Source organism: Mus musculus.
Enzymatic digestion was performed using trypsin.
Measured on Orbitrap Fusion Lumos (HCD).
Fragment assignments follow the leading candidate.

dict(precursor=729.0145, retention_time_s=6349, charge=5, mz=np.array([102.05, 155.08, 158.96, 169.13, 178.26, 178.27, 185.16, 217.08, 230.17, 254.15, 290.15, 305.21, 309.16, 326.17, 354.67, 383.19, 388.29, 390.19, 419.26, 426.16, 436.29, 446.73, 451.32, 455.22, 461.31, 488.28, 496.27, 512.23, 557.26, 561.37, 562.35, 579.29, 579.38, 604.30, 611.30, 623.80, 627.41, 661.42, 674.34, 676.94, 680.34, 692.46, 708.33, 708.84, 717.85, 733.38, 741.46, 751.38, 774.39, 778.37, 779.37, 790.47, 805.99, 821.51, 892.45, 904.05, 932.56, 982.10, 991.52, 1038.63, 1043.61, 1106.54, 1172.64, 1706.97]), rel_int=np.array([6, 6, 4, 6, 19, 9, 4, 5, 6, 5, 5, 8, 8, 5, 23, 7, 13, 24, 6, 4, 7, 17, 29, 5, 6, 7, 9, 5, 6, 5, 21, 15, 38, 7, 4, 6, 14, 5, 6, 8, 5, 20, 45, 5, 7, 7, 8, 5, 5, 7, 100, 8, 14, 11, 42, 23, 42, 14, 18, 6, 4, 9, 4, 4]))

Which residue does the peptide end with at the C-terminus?
Lysine (K)

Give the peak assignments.
| m/z | ion |
|---|---|
| 451.32 | y1 +K(tmtpro) |
| 579.38 | y2 +Q |
| 692.46 | y3 +L |
| 821.51 | y4 +E |
| 627.41 | y5^2 +K(tmtpro) |
| 676.94 | y6^2 +V |
| 741.46 | y7^2 +E |
| 805.99 | y8^2 +E |
| 904.05 | y10^2 +PV |
| 932.56 | y11^2 +G |
| 982.10 | y12^2 +V |
| 1038.63 | y13^2 +L |
| 419.26 | b2 +(tmtpro)-GG |
| 579.29 | b3 +C(cam) |
| 708.33 | b4 +E |
| 779.37 | b5 +A |
| 892.45 | b6 +I |
| 991.52 | b7 +V |
| 1106.54 | b8 +D |
| 561.37 | y2-H2O |
| 562.35 | y2-NH3 |
| 680.34 | a4 |
| 155.08 | internal-GP |
| 217.08 | internal-DT |
| 254.15 | internal-VGP |
| 326.17 | internal-PVE |
| 383.19 | internal-GPVE |
| 455.22 | internal-PVEE |
| 661.42 | internal-EVK(tmtpro) |
| 790.47 | internal-EEVK(tmtpro) |
| 102.05 | immonium E |
| 305.21 | tag ion |

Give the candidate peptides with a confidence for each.
1) (tmtpro)-GGC(cam)EAIVDTGTSLLVGPVEEVK(tmtpro)ELQK(tmtpro)	99%